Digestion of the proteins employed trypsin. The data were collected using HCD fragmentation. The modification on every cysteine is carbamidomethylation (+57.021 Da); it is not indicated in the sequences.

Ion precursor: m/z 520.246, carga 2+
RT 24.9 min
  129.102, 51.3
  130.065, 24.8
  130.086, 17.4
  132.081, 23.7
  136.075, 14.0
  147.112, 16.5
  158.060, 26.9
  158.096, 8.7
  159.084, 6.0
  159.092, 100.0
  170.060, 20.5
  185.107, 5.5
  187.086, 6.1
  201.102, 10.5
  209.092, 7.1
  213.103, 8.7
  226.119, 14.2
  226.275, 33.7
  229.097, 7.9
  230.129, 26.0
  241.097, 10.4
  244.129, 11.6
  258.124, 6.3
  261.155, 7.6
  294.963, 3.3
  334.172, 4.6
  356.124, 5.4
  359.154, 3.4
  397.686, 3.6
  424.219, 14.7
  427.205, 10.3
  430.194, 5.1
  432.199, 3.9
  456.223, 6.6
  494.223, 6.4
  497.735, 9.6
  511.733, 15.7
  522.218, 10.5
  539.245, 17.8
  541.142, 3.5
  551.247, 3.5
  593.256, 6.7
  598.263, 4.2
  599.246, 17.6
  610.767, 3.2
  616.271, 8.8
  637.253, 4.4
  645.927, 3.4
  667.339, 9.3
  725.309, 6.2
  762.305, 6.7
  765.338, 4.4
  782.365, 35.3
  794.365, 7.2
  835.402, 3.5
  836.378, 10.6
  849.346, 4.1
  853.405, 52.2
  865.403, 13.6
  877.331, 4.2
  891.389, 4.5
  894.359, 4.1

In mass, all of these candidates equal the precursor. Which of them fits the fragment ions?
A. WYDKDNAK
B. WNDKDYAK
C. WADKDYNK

The answer is C. How many b and y ions match? 3 for A, 3 for B and 11 for C.

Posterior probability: 0.99
Peak identities: y1-H2O 129.102; y1-NH3 130.086; imm(Y) 136.075; y1 147.112; imm(W) 159.092; a2 230.129; y2-NH3 244.129; b2 258.124; y2 261.155; y5^2 334.172; internal-DKD 359.154; y3 424.219; y7^2 427.205; internal-ADKD 430.194; precursor-NH3^2 511.733; y4-NH3 522.218; y4 539.245; b5-H2O 598.263; b5-NH3 599.246; b5 616.271; y5 667.339; b6-NH3 762.305; y6-NH3 765.338; y6 782.365; y7-NH3 836.378; y7 853.405